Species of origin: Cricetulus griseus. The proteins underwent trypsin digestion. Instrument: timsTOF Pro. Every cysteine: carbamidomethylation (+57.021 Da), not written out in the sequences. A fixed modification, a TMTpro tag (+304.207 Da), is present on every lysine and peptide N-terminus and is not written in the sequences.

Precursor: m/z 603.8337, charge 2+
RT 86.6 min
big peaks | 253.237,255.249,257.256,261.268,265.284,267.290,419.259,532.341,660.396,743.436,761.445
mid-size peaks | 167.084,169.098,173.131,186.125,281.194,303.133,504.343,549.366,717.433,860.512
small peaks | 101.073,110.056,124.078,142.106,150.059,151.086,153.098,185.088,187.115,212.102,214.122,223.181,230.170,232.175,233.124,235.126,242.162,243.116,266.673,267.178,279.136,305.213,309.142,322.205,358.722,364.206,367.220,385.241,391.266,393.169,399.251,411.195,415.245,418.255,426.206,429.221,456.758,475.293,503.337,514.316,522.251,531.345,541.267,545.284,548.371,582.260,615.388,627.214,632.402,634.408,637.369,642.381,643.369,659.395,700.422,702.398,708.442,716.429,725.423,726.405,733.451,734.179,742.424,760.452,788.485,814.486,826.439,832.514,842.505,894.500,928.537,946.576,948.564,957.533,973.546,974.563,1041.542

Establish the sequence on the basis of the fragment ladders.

The precursor's neutral mass is 1205.653 Da, given m/z 603.8337 and charge 2+.

b ions: N-terminus first, starting mass one proton (1.007):
b1 419.259: +418.252 = N with the terminal +304.21
b2 532.341: +113.082 = L/I
b3 660.396: +128.055 = Q
b4 761.445: +101.049 = T
b5 860.512: +99.067 = V
b6 974.563: +114.051 = N
Gap from the last b ion to MH+ - H2O: 214.09 = a gap, perhaps D + V

Putting the steps together: NLQTVN<214.09>. This is not a full sequence. L is written for L/I.

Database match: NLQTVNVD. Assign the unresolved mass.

214.09 = VD (calculated 214.095)
The peptide's calculated mass is 1205.658 Da.

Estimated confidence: good
Annotated peaks:
419.259 b1
532.341 b2
660.396 b3
761.445 b4
860.512 b5
974.563 b6
642.381 b3-H2O
643.369 b3-NH3
743.436 b4-H2O
842.505 b5-H2O
957.533 b6-NH3
391.266 a1
504.343 a2
632.402 a3
733.451 a4
832.514 a5
305.213 intact tag